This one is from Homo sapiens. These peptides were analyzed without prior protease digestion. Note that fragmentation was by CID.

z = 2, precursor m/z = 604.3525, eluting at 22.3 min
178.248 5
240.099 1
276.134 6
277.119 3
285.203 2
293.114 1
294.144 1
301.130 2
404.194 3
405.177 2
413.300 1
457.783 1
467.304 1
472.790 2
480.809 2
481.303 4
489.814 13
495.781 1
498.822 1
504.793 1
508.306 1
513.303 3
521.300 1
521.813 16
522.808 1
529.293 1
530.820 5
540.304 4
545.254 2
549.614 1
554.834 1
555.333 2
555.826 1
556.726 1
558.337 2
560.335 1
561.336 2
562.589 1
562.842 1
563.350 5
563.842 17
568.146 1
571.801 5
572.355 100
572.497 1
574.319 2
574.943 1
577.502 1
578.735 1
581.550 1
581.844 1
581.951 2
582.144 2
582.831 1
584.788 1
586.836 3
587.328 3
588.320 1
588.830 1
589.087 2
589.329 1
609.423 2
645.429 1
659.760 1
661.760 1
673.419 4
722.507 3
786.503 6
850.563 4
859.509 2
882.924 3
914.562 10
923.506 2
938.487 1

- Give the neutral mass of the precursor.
  It comes to 1206.690 Da, via (m/z − 1.00728) × 2.

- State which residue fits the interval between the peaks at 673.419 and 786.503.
  The interval measures 113.084 and matches leucine or isoleucine (L/I), residue mass 113.084.

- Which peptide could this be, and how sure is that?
  KRKM[Oxidation]ILQQF
How sure: 0.99

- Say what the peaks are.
  294.144 y2
923.506 y7
540.304 y8^2+
285.203 b2
413.300 b3
560.335 b4
673.419 b5
786.503 b6
914.562 b7
457.783 b7^2+
521.813 b8^2+
276.134 y2-H2O
277.119 y2-NH3
404.194 y3-H2O
405.177 y3-NH3
859.509 y7-CH4SO
508.306 y8-CH4SO^2+
609.423 b5-CH4SO
722.507 b6-CH4SO
850.563 b7-CH4SO
513.303 b8-NH3^2+
572.355 parent-CH4SO^2+

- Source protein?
  DNA replication licensing factor MCM2 (MCM2, P49736), residues 896 to 904.

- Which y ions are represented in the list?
  y2, y7 and y8.